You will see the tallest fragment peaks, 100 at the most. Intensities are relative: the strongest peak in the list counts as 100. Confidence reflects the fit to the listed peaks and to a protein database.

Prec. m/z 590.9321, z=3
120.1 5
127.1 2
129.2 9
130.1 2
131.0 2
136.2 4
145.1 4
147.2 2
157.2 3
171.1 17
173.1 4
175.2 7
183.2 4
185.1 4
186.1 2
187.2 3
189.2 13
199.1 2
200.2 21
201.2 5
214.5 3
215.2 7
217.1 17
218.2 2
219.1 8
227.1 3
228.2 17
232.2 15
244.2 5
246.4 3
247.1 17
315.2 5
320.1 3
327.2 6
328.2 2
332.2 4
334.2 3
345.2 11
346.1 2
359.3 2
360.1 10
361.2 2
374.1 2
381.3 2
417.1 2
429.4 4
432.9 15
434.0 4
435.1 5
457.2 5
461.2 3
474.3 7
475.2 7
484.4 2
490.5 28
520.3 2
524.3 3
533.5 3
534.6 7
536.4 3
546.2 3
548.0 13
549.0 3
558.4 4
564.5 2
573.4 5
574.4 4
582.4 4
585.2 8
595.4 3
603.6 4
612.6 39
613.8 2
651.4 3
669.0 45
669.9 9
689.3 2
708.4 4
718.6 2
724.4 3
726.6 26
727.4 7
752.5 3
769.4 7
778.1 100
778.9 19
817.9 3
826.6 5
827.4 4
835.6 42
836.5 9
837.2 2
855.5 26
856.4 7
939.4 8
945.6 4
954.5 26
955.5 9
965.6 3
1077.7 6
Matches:
#1 TDCDIEDDRLAAMFR | strong, 90%
Measured neutral mass: 1769.774 Da
Annotated peaks: immonium F 120.1 | y1 175.2 | a2 189.2 | b2-18 199.1 | b2 217.1 | b3 320.1 | y7^2 432.9 | b4 435.1 | y8^2 490.5 | y4 524.3 | y9^2 548.0 | y5 595.4 | y10^2 612.6 | y11^2 669.0 | y6 708.4 | y12^2 726.6 | y13^2 778.1 | y14^2 835.6

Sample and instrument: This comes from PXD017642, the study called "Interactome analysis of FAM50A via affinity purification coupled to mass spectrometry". Sample: Homo sapiens. Recorded for this sample: strain: HEK-293T/17; material: cells, whole-cell extract; extract: streptavidin affinity purification, on-bead tryptic digest. enzyme=trypsin. Mass spectrometer Orbitrap Fusion, fragmentation HCD. Fragments were measured at unit resolution, so match them within 0.5 m/z.